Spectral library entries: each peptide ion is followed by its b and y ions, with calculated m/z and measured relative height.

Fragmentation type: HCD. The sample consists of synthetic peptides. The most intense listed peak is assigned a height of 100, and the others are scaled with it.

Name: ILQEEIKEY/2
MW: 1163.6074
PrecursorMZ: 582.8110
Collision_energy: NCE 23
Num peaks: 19
182.081 36 y1
227.175 79 b2
311.124 12 y2
355.234 33 b3
427.753 2 b7(2+)
439.219 40 y3
469.727 100 y7(2+)
484.277 10 b4
492.274 23 b8(2+)
526.269 27 y8(2+)
552.303 18 y4
613.319 16 b5
681.345 17 y5
726.403 17 b6
810.388 41 y6
854.498 6 b7
938.447 72 y7
983.541 23 b8
1051.531 16 y8

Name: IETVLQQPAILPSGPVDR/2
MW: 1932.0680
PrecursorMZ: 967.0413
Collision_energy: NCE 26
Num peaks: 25
175.119 2 y1
243.134 3 b2
344.182 7 b3
443.250 11 b4
486.267 3 y4
543.289 2 y5
556.334 8 b5
630.321 1 y6
684.393 9 b6
689.378 1 y13(2+)
727.373 47 y7
745.920 1 y14(2+)
812.451 19 b7
840.457 27 y8
845.978 1 y16(2+)
953.541 3 y9
980.541 2 b9
1024.579 4 y10
1093.625 6 b10
1121.631 100 y11
1206.709 5 b11
1249.690 25 y12
1377.749 17 y13
1490.833 9 y14
1690.949 1 y16

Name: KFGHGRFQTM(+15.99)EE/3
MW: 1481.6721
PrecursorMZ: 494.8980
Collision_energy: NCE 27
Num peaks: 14
148.060 42 y1
235.629 2 b4(2+)
276.171 2 b2
277.103 7 y2
342.190 3 b6(2+)
415.725 1 b7(2+)
424.138 3 y3
470.251 3 b4
479.754 18 b8(2+)
525.186 2 y4
530.278 30 b9(2+)
603.795 89 b10(2+)
668.317 100 b11(2+)
677.796 7 y11(2+)